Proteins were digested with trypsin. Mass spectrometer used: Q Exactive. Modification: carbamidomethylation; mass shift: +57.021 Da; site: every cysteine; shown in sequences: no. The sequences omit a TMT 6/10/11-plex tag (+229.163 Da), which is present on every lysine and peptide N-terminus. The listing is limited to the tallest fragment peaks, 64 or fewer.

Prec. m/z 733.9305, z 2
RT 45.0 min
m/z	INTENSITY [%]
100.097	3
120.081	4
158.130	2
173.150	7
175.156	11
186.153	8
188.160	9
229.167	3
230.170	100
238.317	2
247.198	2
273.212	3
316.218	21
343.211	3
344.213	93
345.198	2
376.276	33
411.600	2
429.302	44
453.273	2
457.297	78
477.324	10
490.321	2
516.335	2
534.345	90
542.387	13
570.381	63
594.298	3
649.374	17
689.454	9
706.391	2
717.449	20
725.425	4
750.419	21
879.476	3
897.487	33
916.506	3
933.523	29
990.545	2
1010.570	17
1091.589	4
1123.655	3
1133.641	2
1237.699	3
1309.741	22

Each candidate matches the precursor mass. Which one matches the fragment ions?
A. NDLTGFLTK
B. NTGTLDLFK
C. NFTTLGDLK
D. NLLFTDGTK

The answer is NLLFTDGTK, option D.

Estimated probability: 0.99
Assignments: 120.081 (imm(F)); 230.170 (whole tag); 316.218 (a1); 344.213 (b1); 376.276 (y1); 429.302 (a2); 457.297 (b2); 477.324 (y2); 516.335 (y3-H2O); 534.345 (y3); 542.387 (a3); 570.381 (b3); 649.374 (y4); 689.454 (a4); 717.449 (b4); 725.425 (precursor-NH3 2+); 750.419 (y5); 879.476 (y6-H2O); 897.487 (y6); 916.506 (b6-NH3); 933.523 (b6); 990.545 (b7); 1010.570 (y7); 1091.589 (b8); 1123.655 (y8)